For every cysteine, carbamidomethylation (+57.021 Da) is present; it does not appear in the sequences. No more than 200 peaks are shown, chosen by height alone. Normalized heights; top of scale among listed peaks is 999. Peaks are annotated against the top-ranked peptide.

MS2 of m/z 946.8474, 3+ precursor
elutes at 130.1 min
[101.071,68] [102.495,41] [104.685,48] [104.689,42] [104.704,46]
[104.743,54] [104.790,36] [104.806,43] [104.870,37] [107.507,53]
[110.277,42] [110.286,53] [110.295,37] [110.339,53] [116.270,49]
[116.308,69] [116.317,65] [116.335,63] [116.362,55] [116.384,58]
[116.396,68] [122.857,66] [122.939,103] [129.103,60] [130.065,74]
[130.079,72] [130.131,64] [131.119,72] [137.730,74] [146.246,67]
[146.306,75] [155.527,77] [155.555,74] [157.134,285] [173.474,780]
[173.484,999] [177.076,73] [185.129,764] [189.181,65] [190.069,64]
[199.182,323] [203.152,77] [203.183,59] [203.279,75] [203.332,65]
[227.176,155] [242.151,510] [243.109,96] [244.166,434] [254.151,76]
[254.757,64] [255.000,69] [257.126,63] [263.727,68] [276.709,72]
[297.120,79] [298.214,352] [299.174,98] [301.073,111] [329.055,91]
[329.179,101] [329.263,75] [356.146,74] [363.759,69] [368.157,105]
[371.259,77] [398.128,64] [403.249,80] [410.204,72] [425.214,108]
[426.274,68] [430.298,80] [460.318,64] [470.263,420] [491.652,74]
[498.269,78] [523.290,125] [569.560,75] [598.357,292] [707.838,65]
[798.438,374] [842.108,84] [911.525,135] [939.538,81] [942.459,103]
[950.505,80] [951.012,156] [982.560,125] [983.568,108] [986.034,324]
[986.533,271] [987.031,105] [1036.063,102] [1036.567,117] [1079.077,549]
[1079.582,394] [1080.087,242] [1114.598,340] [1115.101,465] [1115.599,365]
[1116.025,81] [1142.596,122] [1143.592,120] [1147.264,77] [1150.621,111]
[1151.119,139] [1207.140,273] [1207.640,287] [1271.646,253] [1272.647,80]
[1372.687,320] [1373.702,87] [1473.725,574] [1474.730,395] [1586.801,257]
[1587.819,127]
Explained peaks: 244.166 [y2+]; 470.263 [y4+]; 598.357 [y5+]; 798.438 [y7+]; 911.525 [y8+]; 982.560 [y9+]; 1142.596 [y10+]; 1271.646 [y11+]; 1372.687 [y12+]; 1473.725 [y13+]; 1586.801 [y14+]; 950.505 [y17++]; 986.034 [y18++]; 1079.077 [y20++]; 1114.598 [y21++]; 1207.140 [y23++]; 185.129 [b2+]; 298.214 [b3+]; 426.274 [b4+]; 939.538 [b10+]; 129.103 [y1-H2O+]; 523.290 [b5-NH3+]; 157.134 [a2+]; 199.182 [int(LL-CO)]; 227.176 [int(LL)]; 242.151 [int(LQ)]; 243.109 [int(QN)]; 257.126 [int(NAA)]; 101.071 [imm Q]; 951.012 [y17++ M+1]; 983.568 [y9+ M+1]; 986.533 [y18++ M+1]; 987.031 [y18++ M+2]; 1079.582 [y20++ M+1]; 1080.087 [y20++ M+2]; 1115.101 [y21++ M+1]; 1115.599 [y21++ M+2]; 1143.592 [y10+ M+1]; 1207.640 [y23++ M+1]; 1272.647 [y11+ M+1]; 1474.730 [y13+ M+1]
First choice: IALQNAASVASLLLTTECAIAEKPEPK [99%]
Chemical formula: C124H212N32O41S
Theoretical neutral mass: 2837.5208 Da
Precursor error: -0.2 ppm
Explained intensity: 60%
Bond coverage: 18 of 26
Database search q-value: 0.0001
Source protein: Chaperonin GroEL (groEL, Q72AL6)
Protein positions: 502-528
Taxon: Nitratidesulfovibrio vulgaris
Observed mass: 2837.520 Da

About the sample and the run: The sample was prepared from Nitratidesulfovibrio vulgaris str. Hildenborough. Sample details: strain: Hildenborough DSM 644; material: whole cell pellet; treatment: no sulfamethoxazole; dose: 0 µM; medium: hydrogen, acetate, sulfate; time: day 31, late stationary phase; extract: tryptic digest of crude extract. Cleavage enzyme: trypsin. Acquired on Orbitrap Fusion with HCD.